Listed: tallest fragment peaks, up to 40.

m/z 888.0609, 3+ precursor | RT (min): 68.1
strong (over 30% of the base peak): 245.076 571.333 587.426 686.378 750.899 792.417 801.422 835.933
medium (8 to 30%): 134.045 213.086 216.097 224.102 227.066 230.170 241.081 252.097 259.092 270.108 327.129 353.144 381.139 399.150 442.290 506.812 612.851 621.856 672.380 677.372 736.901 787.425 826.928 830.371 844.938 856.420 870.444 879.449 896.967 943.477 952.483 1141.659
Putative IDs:
1) (+229.16)-K(+229.16)PAQEETEETSS(+79.97)QESAEED: 30%
2) (+229.16)-K(+229.16)PAQEETEET(+79.97)SSQESAEED: 25%
3) (+229.16)-K(+229.16)PAQEETEETS(+79.97)SQESAEED: 20%
4) (+229.16)-K(+229.16)PAQEETEETSSQES(+79.97)AEED: 20%
The doubt is over which residue is modified.
Taxon: Homo sapiens | Precursor neutral mass: 2661.161 Da
Assignments under the best match: {"y1": 134.045, "whole tag": 230.170, "internal EE-18": 241.081, "y2-18": 245.076, "internal EE": 259.092, "b4^2": 442.290, "b5^2": 506.812, "b6^2": 571.333, "b1": 587.426, "b7-18^2": 612.851, "b7^2": 621.856, "b8-18^2": 677.372, "b8^2": 686.378, "b9^2": 750.899, "b10-18^2": 792.417, "b10^2": 801.422, "b11-18^2": 835.933, "b11^2": 844.938, "b12-98^2": 879.449, "b13-98^2": 943.477, "b6": 1141.659}

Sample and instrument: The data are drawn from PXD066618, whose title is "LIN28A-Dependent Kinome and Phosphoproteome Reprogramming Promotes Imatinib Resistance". Derived from Homo sapiens. The enzyme used for digestion was trypsin. Tandem mass spectra were obtained on Q Exactive Plus by means of HCD fragmentation.